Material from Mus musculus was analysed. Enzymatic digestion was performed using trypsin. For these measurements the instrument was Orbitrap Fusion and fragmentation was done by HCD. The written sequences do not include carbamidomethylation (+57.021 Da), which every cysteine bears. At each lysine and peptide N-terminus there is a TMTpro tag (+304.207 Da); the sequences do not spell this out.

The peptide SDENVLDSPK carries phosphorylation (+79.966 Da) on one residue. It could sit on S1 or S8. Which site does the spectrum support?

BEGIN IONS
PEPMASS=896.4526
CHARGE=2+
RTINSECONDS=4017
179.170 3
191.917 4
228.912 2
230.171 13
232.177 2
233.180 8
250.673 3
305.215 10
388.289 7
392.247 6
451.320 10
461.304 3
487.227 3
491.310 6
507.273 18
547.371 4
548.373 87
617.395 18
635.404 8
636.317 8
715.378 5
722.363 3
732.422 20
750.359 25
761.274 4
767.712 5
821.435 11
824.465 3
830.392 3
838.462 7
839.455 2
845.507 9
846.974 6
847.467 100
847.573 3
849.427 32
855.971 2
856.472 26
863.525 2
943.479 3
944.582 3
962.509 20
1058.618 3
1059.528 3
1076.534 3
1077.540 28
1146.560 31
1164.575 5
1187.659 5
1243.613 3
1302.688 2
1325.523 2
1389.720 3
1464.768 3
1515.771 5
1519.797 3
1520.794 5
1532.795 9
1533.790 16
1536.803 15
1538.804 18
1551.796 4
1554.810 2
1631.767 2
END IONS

S8 fits b4 at 750.359, b5 at 849.427 and b7 at 1077.540; the alternative, S1, fails to. The modification lies on S8, hence SDENVLDS(ph)PK.

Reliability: confident
Fragment assignments:
305.22,tag ion
392.25,b1
451.32,y1
507.27,b2
548.37,y2
617.40,y3-H3PO4
636.32,b3
715.38,y3
722.36,a4
732.42,y4-H3PO4
750.36,b4
821.44,a5
830.39,y4
845.51,y5-H3PO4
847.47,precursor-H3PO4 2+
849.43,b5
943.48,y5
944.58,y6-H3PO4
962.51,b6
1058.62,y7-H3PO4
1059.53,b7-H2O
1077.54,b7
1146.56,b8-H3PO4
1187.66,y8-H3PO4
1243.61,b9-H3PO4
1302.69,y9-H3PO4